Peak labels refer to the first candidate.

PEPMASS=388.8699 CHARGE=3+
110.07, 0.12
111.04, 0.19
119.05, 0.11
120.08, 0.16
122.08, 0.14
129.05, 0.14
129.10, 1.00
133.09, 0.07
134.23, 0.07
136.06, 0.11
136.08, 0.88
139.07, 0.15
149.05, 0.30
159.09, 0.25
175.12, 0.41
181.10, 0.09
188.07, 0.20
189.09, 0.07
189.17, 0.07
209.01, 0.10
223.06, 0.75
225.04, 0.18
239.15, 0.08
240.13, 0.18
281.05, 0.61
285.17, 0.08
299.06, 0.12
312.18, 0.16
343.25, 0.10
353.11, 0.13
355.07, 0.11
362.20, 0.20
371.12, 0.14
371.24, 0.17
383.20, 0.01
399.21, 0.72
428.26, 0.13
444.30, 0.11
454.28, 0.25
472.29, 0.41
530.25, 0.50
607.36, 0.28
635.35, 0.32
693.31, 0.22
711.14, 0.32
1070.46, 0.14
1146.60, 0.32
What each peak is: y1 +R at 175.12 | y2 +H at 312.18 | y3 +S at 399.21 | y4 +M at 530.25 | y5 +Y at 693.31 | b3 +RTL at 371.24 | b4 +T at 472.29 | b5 +Y at 635.35 | b4-H2O at 454.28 | a3 at 343.25 | a5 at 607.36 | imm(H) at 110.07 | imm(Y) at 136.08
Peptide: RTLTYMSHR, probability 0.99
PTMs: none; Elemental formula: C49H81N17O14S; Theoretical neutral mass: 1163.5870 Da; Error: +0.8 ppm; Backbone bonds with an ion: 6 of 8; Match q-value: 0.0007; From protein: Polycomb protein SUZ12 (SUZ12, Q15022); Observed mass: 1163.588 Da; Order not shown by the fragments: R1-L3

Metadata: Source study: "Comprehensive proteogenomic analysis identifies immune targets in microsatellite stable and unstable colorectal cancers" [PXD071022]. This sample is of Homo sapiens origin. Conditions of this sample: material: primary tumor tissue (sigmoid colon); clinical group: colon adenocarcinoma; extract: HLA class I peptides (W6/32 immunoprecipitation). No protease was added before measurement. Acquired on Orbitrap Ascend.